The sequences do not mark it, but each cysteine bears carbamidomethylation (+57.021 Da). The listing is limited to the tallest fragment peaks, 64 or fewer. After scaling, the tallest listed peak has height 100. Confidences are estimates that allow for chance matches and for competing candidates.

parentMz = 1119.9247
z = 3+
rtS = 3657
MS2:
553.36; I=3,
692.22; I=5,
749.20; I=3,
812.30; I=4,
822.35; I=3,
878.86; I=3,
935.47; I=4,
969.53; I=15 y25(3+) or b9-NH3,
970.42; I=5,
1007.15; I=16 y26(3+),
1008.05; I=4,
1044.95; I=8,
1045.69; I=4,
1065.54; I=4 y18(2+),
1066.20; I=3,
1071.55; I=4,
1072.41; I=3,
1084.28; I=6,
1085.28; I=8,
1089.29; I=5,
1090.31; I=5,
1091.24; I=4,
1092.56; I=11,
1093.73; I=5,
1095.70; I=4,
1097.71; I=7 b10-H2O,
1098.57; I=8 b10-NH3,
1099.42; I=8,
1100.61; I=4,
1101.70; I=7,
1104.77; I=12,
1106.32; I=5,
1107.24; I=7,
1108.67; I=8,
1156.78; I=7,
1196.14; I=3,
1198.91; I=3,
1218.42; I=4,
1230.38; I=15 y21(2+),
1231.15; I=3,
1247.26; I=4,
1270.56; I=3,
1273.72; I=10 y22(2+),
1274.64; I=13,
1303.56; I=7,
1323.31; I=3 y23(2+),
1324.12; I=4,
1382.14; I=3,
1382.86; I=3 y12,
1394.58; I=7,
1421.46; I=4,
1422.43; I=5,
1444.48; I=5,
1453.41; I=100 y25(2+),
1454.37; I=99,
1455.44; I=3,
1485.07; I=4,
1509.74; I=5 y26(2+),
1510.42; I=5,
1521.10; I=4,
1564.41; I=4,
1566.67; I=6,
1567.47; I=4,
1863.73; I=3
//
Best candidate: ILLLPYVSSELNM[Oxidation]IIM[Oxidation]LPDEHVELSTVEK (90%)
Modifications: oxidation on M13 and oxidation on M16
Chemical formula: C151H249N33O48S2
Calculated monoisotopic mass: 3356.7499 Da
Error: +0.7 ppm
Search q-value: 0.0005
Order not shown by the fragments: P5-Y6, S9-L11, N12-L17, P18-K29

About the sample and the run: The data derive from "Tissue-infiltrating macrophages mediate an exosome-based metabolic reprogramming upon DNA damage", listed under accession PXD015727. Sample organism: Mus musculus. Conditions of this sample: run type: fraction series; material: bone marrow-derived macrophage conditioned medium; medium: serum-free medium; time: 24 hours culture; extract: SDS-PAGE gel slices, in-gel trypsin digest. Proteolytic enzyme: trypsin. MS instrument: LTQ Orbitrap. Fragment masses are of low resolution, good to about 0.5 m/z.